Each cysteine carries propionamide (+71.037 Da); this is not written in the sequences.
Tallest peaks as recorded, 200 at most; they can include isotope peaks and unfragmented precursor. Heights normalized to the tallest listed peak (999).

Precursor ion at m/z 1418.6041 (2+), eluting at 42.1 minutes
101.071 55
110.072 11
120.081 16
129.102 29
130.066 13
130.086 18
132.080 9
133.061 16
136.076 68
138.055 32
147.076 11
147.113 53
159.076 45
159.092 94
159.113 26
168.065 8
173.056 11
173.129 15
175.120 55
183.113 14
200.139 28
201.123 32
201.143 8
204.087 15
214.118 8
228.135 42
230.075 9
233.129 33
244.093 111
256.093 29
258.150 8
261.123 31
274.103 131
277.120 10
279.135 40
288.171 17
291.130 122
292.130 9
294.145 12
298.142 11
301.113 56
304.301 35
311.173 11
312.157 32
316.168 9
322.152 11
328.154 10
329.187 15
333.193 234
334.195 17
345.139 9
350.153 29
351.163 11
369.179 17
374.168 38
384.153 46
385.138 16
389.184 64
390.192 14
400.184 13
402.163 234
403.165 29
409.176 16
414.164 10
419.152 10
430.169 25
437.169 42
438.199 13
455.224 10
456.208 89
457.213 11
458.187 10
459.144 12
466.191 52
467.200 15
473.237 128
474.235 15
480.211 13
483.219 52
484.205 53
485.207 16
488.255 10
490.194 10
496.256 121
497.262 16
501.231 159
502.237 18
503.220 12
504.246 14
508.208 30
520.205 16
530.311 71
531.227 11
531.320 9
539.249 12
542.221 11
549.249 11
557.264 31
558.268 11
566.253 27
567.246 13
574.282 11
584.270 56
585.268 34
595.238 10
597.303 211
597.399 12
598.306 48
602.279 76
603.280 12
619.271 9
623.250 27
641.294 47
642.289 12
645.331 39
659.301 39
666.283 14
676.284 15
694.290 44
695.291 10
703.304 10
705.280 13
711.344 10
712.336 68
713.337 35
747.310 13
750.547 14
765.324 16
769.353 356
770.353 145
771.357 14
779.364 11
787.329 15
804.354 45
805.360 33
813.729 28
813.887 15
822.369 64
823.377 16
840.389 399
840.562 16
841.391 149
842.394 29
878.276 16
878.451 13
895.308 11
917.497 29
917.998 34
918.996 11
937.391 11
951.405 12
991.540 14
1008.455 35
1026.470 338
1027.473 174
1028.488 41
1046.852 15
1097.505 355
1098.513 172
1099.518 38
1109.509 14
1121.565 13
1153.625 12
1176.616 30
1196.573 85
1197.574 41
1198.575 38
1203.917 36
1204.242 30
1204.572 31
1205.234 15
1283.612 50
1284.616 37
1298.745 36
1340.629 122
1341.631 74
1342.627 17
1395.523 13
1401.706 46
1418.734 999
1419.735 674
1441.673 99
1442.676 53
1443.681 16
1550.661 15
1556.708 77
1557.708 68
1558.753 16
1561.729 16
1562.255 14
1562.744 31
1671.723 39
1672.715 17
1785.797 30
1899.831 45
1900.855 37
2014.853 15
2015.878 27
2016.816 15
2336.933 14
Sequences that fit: {"TGDQVTGYDNNDDTGSVAWAGDTYWK": "99%"}
Formula: C122H170N32O47 | Calculated monoisotopic mass: 2835.1896 Da | Matched intensity: 60% | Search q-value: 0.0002 | Stretches of unproven order: T1-G2
Assignments: 147.113 = y1, 333.193 = y2, 496.256 = y3, 597.303 = y4, 712.336 = y5, 769.353 = y6, 840.389 = y7, 1026.470 = y8, 1097.505 = y9, 1196.573 = y10, 1283.612 = y11, 1340.629 = y12, 1441.673 = y13, 1556.708 = y14, 1671.723 = y15, 1899.831 = y17, 2014.853 = y18, 159.076 = b2, 274.103 = b3, 402.163 = b4, 501.231 = b5, 602.279 = b6, 659.301 = b7, 822.369 = b8, 937.391 = b9, 1395.523 = b13, 129.102 = y1-H2O, 130.086 = y1-NH3, 316.168 = y2-NH3, 1008.455 = y8-H2O, 256.093 = b3-H2O, 384.153 = b4-H2O, 385.138 = b4-NH3, 483.219 = b5-H2O, 484.205 = b5-NH3, 584.270 = b6-H2O, 641.294 = b7-H2O, 804.354 = b8-H2O, 374.168 = a4, 473.237 = a5, 574.282 = a6, 173.056 = int GD, 173.129 = int VT-CO, 183.113 = int VT-H2O, 200.139 = int QV-CO, 201.123 = int VT, 228.135 = int QV, 244.093 = int DQ, 301.113 = int GDQ, 345.139 = int AGDT, 350.153 = int YW, 400.184 = int GDQV, 437.169 = int TGYD, 459.144 = int DNND, 101.071 = imm Q, 136.076 = imm Y, 159.092 = imm W, 201.143 = int QV-CO M+1, 334.195 = y2 M+1, 403.165 = b4 M+1, 485.207 = b5-NH3 M+1, 497.262 = y3 M+1, 502.237 = b5 M+1, 598.306 = y4 M+1, 603.280 = b6 M+1, 713.337 = y5 M+1, 770.353 = y6 M+1, 771.357 = y6 M+2, 805.360 = b8-H2O M+1, 823.377 = b8 M+1, 841.391 = y7 M+1, 842.394 = y7 M+2, 1027.473 = y8 M+1, 1098.513 = y9 M+1, 1099.518 = y9 M+2, 1197.574 = y10 M+1, 1198.575 = y10 M+2, 1284.616 = y11 M+1, 1341.631 = y12 M+1, 1342.627 = y12 M+2, 1442.676 = y13 M+1, 1443.681 = y13 M+2, 1557.708 = y14 M+1, 1672.715 = y15 M+1

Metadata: The proteins were cleaved with trypsin. Mass spectrometer: Q Exactive.